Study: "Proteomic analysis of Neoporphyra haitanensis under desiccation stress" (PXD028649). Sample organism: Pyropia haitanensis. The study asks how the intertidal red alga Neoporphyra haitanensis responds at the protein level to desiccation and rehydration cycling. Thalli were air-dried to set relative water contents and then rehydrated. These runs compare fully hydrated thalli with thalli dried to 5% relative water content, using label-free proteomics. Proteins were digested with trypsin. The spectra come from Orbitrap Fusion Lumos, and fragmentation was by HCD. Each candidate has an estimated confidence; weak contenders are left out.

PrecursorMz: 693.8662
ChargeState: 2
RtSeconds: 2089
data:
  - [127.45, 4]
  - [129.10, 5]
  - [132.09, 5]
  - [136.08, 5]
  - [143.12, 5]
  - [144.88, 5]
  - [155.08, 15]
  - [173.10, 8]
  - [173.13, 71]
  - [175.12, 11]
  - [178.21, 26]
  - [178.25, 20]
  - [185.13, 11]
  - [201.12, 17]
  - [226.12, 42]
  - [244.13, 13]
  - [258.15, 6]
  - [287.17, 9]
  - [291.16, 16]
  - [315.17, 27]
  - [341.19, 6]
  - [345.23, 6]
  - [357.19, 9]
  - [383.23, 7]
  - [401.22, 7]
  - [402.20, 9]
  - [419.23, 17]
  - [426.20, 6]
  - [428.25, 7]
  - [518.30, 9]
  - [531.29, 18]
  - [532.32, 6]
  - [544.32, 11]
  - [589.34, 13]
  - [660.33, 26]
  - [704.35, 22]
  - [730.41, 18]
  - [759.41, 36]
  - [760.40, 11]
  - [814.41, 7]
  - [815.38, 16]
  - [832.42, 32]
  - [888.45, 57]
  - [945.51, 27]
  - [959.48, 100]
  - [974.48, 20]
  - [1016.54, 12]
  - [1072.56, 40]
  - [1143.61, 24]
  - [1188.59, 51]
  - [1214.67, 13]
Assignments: b2-H2O = 155.08, y1 = 175.12, int AL = 185.13, b3-H2O = 226.12, b3 = 244.13, a4 = 287.17, b4 = 315.17, b5 = 428.25, y5 = 531.29, y6 = 660.33, y7 = 759.41, y8 = 888.45, y9 = 959.48, y10 = 1072.56, y11 = 1143.61
First choice: ATAALAEVEGEVAR, 99%
Monoisotopic mass: 1385.7151 Da | Error: +2.0 ppm | Share of listed intensity explained: 45% | Cleavages seen: 8 of 13 | Observed mass: 1385.718 Da | Order not shown by the fragments: A1-A3, G10-A13
Another precursor seems to contribute: SIGDALQDAVQSGK (2+, m/z 694.86): b2 = 201.12, b3 = 258.15, y4 = 419.23, y8 = 832.42, y9 = 945.51, y10 = 1016.54, y12 = 1188.59